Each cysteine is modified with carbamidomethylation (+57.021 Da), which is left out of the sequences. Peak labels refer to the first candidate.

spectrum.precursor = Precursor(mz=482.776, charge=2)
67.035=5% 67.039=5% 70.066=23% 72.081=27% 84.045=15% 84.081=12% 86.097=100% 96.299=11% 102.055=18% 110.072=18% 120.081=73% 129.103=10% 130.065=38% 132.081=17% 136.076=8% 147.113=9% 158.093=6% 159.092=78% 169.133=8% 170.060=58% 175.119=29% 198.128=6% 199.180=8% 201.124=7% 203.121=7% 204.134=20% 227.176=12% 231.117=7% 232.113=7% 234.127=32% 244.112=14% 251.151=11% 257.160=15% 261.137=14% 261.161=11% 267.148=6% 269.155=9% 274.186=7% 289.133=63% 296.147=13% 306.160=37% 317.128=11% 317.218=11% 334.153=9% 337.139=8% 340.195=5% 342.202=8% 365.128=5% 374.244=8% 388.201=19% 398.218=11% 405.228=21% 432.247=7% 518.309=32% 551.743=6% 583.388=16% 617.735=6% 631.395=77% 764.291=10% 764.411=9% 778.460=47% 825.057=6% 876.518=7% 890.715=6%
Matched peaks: 72.081 (V immonium), 86.097 (L/I immonium), 120.081 (F immonium), 158.093 (y1-NH3), 159.092 (W immonium), 175.119 (y1), 199.180 (int. LL-CO), 203.121 (int. MV-CO), 227.176 (int. LL), 231.117 (int. MV), 257.160 (y2-NH3), 261.161 (int. FL), 274.186 (y2), 306.160 (a2), 334.153 (b2), 374.244 (int. FLL), 388.201 (y3-NH3), 405.228 (y3), 518.309 (y4), 631.395 (y5), 778.460 (y6)
Peptide call: WFLLMVR - 99%
Elemental formula: C48H73N11O8S; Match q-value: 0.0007

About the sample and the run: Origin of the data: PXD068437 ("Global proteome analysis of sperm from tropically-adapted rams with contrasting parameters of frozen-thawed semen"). Taxon: Ovis aries. Label-free shotgun proteomics of sperm from tropically adapted hair rams classified as high or low semen freezability based on the loss of post-thaw motility. Each ram contributed two pooled sperm samples, from odd- and even-numbered collection days, each run in technical duplicate. The aim was to find proteins linked to sperm cryotolerance. Recorded for this sample: strain: hair sheep. The sample was digested using trypsin. Instrument for these spectra: Q Exactive Plus.